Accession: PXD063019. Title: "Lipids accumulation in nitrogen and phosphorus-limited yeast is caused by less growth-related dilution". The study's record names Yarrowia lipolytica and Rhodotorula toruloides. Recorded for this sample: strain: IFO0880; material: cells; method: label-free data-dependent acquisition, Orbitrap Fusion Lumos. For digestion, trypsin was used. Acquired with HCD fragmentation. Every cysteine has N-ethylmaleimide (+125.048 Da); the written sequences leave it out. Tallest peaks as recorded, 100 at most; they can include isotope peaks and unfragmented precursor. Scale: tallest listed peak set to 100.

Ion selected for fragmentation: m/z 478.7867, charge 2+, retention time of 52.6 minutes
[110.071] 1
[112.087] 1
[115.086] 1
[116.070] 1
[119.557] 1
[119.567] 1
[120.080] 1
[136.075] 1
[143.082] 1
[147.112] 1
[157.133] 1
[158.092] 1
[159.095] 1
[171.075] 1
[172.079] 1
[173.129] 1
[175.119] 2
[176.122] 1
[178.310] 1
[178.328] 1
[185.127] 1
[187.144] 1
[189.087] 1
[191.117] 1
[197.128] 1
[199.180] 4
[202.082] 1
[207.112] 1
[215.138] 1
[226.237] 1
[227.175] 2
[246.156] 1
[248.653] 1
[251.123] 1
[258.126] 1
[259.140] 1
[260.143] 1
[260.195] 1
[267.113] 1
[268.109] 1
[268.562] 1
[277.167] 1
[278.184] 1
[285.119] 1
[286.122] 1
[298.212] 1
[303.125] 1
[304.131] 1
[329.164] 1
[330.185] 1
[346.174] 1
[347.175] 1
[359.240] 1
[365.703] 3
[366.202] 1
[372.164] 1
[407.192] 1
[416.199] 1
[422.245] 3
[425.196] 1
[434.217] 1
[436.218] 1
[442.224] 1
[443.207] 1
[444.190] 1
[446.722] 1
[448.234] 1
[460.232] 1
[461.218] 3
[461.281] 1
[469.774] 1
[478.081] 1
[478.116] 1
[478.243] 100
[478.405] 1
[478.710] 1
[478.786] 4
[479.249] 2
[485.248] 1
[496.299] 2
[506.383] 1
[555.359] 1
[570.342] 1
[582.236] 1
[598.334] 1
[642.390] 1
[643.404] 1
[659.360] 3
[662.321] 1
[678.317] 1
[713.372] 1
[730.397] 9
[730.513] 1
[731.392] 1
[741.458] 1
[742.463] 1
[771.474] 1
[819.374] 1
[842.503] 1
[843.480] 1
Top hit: LLAYHLAR
Est. probability: 99%
Chemical formula: C45H73N13O10; Calculated mass: 955.5603 Da; Error: -1.6 ppm; Bond coverage: 7 of 7; Peptide ends: one end was not made by the enzyme; Order not fixed by the main ion series: none
Ion assignments: 110.071 = Imm-H, 112.087 = Imm-R-NH3, 136.075 = Imm-Y, 157.133 = internal-LA-CO, 158.092 = y1-NH3, 175.119 = y1, 176.122 = y1 M+1, 185.127 = internal-LA, 199.180 = a2, 227.175 = b2, 246.156 = y2, 248.653 = y4++, 298.212 = b3, 330.185 = y5++, 359.240 = y3, 365.703 = y6++, 366.202 = y6++ M+1, 372.164 = internal-AYH, 422.245 = y7++, 478.786 = parent++, 485.248 = internal-LAYH, 496.299 = y4, 570.342 = a5, 598.334 = b5, 659.360 = y5, 713.372 = y6-NH3, 730.397 = y6, 843.480 = y7